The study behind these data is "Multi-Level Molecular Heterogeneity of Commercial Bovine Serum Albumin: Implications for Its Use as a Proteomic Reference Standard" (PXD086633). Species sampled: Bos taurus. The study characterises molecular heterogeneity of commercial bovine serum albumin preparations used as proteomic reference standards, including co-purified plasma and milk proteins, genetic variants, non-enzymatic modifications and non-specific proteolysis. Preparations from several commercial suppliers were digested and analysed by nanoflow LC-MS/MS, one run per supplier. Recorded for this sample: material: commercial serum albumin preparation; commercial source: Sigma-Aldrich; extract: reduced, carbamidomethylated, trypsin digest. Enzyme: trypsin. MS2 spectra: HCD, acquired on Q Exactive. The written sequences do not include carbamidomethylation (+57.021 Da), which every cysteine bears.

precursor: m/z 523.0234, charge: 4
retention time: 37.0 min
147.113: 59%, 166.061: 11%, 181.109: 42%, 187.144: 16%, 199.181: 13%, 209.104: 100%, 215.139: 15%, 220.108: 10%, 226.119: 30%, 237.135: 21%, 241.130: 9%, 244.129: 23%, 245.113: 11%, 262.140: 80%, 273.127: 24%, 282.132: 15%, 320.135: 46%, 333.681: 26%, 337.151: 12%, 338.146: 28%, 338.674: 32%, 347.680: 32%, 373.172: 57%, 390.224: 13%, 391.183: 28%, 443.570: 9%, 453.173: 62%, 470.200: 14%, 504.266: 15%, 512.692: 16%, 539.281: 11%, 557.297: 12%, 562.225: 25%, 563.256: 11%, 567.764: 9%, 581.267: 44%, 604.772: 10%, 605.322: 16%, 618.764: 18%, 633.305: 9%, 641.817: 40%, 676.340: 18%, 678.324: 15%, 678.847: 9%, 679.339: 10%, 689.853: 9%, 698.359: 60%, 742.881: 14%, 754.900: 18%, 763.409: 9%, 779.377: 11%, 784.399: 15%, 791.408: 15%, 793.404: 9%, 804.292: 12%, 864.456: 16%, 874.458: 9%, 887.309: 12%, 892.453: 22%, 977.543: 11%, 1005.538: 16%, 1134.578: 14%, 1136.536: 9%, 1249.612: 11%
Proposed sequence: HAEDKLITREYQTIEDK
Reliability: near certain
Other possibilities: none
Mods: none
Chemical formula: C90H145N25O32
Intensity explained: 65%
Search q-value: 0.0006
Neutral mass: 2088.064 Da
Stretches of unproven order: H1-A2, T8-Y11
Peak labels: 147.11 is y1; 181.11 is a2; 187.14 is int. IT-CO; 209.10 is b2; 215.14 is int. IT; 244.13 is y2-H2O; 245.11 is y2-NH3; 262.14 is y2; 282.13 is b5-H2O++; 320.14 is b3-H2O; 338.15 is b3; 338.67 is b6-H2O++; 347.68 is b6++; 373.17 is y3-H2O; 391.18 is y3; 453.17 is b4; 504.27 is y4; 563.26 is b5-H2O; 581.27 is b5; 633.31 is y10-NH3++; 641.82 is y10++; 676.34 is b6-H2O; 678.85 is b11++; 689.85 is y11-NH3++; 698.36 is y11++; 742.88 is b12++; 754.90 is y12++; 784.40 is b13-H2O++; 793.40 is b13++